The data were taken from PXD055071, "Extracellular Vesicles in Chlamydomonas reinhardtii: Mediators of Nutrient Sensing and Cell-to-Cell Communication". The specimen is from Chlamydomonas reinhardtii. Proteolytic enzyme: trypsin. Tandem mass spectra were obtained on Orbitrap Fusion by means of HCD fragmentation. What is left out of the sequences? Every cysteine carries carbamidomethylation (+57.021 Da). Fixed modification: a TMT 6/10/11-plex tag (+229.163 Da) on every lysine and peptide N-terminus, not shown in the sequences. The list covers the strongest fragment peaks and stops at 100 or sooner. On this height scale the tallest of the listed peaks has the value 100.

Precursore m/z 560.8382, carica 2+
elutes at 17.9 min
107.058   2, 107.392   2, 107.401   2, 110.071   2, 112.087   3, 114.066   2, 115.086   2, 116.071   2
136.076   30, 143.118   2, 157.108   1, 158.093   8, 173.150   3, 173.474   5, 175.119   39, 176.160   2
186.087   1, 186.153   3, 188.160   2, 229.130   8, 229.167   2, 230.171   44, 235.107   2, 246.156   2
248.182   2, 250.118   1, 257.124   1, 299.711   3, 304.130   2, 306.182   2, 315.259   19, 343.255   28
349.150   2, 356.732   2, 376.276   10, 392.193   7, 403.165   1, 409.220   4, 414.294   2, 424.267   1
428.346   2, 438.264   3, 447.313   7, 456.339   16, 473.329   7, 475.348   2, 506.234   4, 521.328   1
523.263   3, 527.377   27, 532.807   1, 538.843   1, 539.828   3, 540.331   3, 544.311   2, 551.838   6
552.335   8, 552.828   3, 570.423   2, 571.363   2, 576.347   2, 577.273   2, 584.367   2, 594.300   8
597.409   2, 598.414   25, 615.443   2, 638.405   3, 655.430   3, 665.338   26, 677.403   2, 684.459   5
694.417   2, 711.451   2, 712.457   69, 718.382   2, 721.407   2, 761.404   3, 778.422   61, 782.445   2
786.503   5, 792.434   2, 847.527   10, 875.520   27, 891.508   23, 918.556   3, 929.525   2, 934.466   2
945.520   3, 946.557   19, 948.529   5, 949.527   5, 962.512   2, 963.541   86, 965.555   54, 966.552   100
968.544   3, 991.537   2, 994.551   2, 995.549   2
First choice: ILAANYAR
Posterior probability: 0.99
Molecular formula: C48[13C]4H86N13[15N]O13; Share of listed intensity explained: 56%; Source protein: CTP synthase (CHLRE_09g406050v5, A0A2K3DF88); Protein's organism: Chlamydomonas reinhardtii; Measured neutral mass: 1119.662 Da; Order not fixed by the main ion series: none
Assignments:
y1: 175.12
y2: 246.16
y3: 409.22
y4: 523.26
y5: 594.30
y6: 665.34
y7: 778.42
b1: 343.26
b2: 456.34
b3: 527.38
b4: 598.41
b5: 712.46
b6: 875.52
b7: 946.56
y1-H2O: 157.11
y1-NH3: 158.09
y2-NH3: 229.13
y3-NH3: 392.19
y4-NH3: 506.23
y5-NH3: 577.27
b7-NH3: 929.53
a1: 315.26
a2: 428.35
a5: 684.46
a6: 847.53
a7: 918.56
precursor-H2O++: 551.84
internal AN: 186.09
internal YA: 235.11
internal AAN: 257.12
internal ANY: 349.15
immonium R-NH3: 112.09
immonium Y: 136.08
cleaved tag: 230.17
precursor-H2O++ M+1: 552.34